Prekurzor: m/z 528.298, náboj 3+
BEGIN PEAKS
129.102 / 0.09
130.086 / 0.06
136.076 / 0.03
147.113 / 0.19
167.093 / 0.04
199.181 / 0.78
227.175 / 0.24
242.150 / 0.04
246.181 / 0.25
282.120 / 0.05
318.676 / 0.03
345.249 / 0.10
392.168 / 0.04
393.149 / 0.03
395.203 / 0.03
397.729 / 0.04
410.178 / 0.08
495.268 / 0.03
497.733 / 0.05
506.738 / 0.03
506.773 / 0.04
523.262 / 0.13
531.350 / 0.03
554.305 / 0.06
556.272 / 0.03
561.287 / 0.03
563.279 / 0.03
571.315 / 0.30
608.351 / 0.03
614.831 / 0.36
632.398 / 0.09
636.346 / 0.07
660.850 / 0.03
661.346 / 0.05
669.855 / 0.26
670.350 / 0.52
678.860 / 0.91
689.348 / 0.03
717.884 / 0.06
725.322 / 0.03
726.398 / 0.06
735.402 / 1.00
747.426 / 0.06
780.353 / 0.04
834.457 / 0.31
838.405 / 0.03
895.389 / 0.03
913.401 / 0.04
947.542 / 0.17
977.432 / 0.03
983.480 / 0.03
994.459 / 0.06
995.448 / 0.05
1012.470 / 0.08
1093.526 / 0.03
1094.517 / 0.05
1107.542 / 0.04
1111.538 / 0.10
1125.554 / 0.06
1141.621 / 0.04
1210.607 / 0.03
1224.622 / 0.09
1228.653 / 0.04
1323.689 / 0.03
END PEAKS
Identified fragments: y1 +K at 147.113 | y2 +V at 246.181 | y3 +V at 345.249 | y5 +SV at 531.350 | y6 +T at 632.398 | y7 +D at 747.426 | y8 +S at 834.457 | y9 +I at 947.542 | y10 +H[Carbamidomethyl] at 1141.621 | y10²⁺ at 571.315 | y11 +S at 1228.653 | y11²⁺ at 614.831 | y12²⁺ +Q at 678.860 | y13²⁺ +L at 735.402 | b2 +IL at 227.175 | b5 +QSH[Carbamidomethyl] at 636.346 | b5²⁺ at 318.676 | y1-H2O at 129.102 | y1-NH3 at 130.086 | y12-H2O²⁺ at 669.855 | y12-NH3²⁺ at 670.350 | y13-H2O²⁺ at 726.398 | b10-H2O²⁺ at 561.287 | b12-NH3²⁺ at 660.850 | a2 at 199.181 | a5 at 608.351 | int. LQ at 242.150 | int. SH[Carbamidomethyl] at 282.120 | int. QSH[Carbamidomethyl]-H2O at 392.168 | int. SH[Carbamidomethyl]I at 395.203 | int. QSH[Carbamidomethyl] at 410.178 | int. LQSH[Carbamidomethyl] at 523.262
Sequence: ILQSH[Carbamidomethyl]ISDTSVVVK [90%]
Elemental formula: C69H119N19O23
Calculated mass: 1581.8726 Da
Matched intensity: 82%

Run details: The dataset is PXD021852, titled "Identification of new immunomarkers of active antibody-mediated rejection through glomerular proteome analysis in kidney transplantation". Sample from Homo sapiens. The sample: material: laser-microdissected glomeruli from FFPE kidney allograft biopsy. Digested with trypsin. Spectra were acquired on Orbitrap Fusion Lumos.